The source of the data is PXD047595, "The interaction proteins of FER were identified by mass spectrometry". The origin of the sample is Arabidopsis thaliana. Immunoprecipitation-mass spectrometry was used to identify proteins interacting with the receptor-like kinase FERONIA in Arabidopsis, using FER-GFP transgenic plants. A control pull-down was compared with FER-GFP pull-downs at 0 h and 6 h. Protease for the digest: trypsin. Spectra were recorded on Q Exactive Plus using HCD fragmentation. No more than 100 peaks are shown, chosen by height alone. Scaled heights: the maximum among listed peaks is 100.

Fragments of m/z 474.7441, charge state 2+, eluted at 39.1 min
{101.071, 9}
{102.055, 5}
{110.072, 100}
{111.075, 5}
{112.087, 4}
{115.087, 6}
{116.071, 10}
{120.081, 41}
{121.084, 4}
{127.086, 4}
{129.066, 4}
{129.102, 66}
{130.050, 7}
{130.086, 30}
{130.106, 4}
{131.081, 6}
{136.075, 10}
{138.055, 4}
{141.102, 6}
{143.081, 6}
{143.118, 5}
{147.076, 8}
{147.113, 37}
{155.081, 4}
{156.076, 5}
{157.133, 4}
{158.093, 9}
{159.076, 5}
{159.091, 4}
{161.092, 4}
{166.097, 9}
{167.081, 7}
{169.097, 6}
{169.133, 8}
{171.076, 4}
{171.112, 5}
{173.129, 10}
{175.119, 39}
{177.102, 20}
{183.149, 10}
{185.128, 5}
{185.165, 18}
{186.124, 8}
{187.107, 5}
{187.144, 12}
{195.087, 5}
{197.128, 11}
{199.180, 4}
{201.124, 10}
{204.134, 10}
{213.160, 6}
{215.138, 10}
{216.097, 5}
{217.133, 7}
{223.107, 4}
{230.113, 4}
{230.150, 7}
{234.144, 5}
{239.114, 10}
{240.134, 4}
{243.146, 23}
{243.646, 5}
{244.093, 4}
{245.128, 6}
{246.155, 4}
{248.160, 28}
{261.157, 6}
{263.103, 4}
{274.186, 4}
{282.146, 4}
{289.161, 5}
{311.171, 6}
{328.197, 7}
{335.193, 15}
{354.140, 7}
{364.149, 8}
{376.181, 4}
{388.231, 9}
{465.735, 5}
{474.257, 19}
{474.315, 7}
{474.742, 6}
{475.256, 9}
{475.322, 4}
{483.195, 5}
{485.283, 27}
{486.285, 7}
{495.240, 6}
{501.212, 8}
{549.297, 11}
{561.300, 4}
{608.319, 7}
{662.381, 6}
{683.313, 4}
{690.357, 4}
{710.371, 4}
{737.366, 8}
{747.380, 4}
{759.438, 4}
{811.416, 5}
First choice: HTDFLSTK (confidence 0.99)
Modifications: none
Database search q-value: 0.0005
Measured neutral mass: 947.474 Da
Matched peaks:
147.113 y1
248.160 y2
335.193 y3
710.371 y6
811.416 y7
239.114 b2
354.140 b3
501.212 b4
129.102 y1-H2O
130.086 y1-NH3
230.150 y2-H2O
483.195 b4-H2O
683.313 b6-H2O
465.735 parent-H2O^2
474.742 parent^2
364.149 int(TDF)
110.072 imm H
120.081 imm F
111.075 imm H 13C
121.084 imm F 13C
130.106 y1-H2O 13C